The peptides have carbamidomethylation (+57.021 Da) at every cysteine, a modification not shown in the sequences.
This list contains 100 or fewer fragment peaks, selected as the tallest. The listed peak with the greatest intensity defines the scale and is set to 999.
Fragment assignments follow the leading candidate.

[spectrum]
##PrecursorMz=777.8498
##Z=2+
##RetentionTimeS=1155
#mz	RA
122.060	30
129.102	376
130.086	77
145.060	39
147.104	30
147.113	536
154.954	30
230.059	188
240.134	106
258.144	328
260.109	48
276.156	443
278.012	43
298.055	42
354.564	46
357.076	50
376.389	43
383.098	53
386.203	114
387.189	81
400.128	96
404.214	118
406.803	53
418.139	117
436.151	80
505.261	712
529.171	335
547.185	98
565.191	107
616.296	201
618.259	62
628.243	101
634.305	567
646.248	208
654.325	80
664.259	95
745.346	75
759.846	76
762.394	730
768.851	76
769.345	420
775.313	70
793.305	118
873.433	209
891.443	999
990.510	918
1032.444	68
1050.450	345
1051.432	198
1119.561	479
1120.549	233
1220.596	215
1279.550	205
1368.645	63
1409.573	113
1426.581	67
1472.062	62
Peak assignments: 147.11 y1 +K | 276.16 y2 +E | 404.21 y3 +Q | 505.26 y4 +T | 634.31 y5 +E | 762.39 y6 +K | 891.44 y7 +E | 990.51 y8 +V | 1119.56 y9 +E | 1220.60 y10 +T | 654.33 y11²⁺ +S | 436.15 b4 | 565.19 b5 +E | 664.26 b6 +V | 793.31 b7 +E | 1050.45 b9 +KE | 1279.55 b11 +TQ | 129.10 y1-H2O | 130.09 y1-NH3 | 258.14 y2-H2O | 386.20 y3-H2O | 387.19 y3-NH3 | 616.30 y5-H2O | 873.43 y7-H2O | 230.06 b2-H2O | 418.14 b4-H2O | 547.19 b5-H2O | 646.25 b6-H2O | 1032.44 b9-H2O | 768.85 p-H2O²⁺ | 769.35 p-NH3²⁺
Peptide call: SCSTEVEKETQEK (confidence 99%)
Chemical formula: C61H103N17O28S; Calculated monoisotopic mass: 1553.6879 Da; Error: -1.8 ppm; Backbone bonds with an ion: 11 of 12; Source protein: V-type proton ATPase subunit G 1 (ATP6V1G1, O75348); Residues: 68-80; Protein's organism: Homo sapiens; Order taken from the database: S1-C2

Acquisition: Species sampled: Homo sapiens. Spectra were acquired by HCD fragmentation.